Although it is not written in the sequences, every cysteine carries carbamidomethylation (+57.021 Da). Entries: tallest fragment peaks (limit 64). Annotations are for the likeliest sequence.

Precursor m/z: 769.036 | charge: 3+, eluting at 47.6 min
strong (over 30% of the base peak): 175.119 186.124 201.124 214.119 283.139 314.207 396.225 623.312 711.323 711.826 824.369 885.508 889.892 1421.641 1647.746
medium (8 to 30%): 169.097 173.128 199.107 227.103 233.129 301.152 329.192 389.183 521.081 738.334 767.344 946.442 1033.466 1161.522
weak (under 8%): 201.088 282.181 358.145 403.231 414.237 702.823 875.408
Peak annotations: 175.119 (y1), 403.231 (y3), 623.312 (y5), 738.334 (y6), 875.408 (y7), 946.442 (y8), 1033.466 (y9), 1161.522 (y10), 1421.641 (y12), 711.323 (y12++), 1647.746 (y14), 824.369 (y14++), 889.892 (y15++), 214.119 (b2), 301.152 (b3), 414.237 (b4), 702.823 (y12-NH3++), 767.344 (y13-NH3++), 283.139 (b3-H2O), 396.225 (b4-H2O), 186.124 (a2), 173.128 (int(SL-CO)), 199.107 (int(PE-CO)), 201.124 (int(SL)), 227.103 (int(PE)), 314.207 (int(SLL)), 358.145 (int(MPE)), 389.183 (int(PYQ)), 711.826 (y12++ iso1)
Suggested sequence: NVSLLMPEPYQSAHDGYLDR
Conf.: secure, 99%
Elemental formula: C101H153N27O33S | Share of listed intensity explained: 90% | Bond coverage: 14 of 19 | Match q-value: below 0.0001 | Protein: Sensor protein FixL (fixL, A0A0H3C7U2) | Location: 167-186 | Precursor neutral mass: 2304.086 Da

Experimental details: Biological source: Caulobacter vibrioides. Sample conditions: strain: NA1000 derivative; material: cells; extract: anti-FLAG co-immunoprecipitation after formaldehyde crosslinking. Proteins were subjected to digestion with trypsin. The instrument in this experiment was Q Exactive Plus; ions were fragmented by HCD.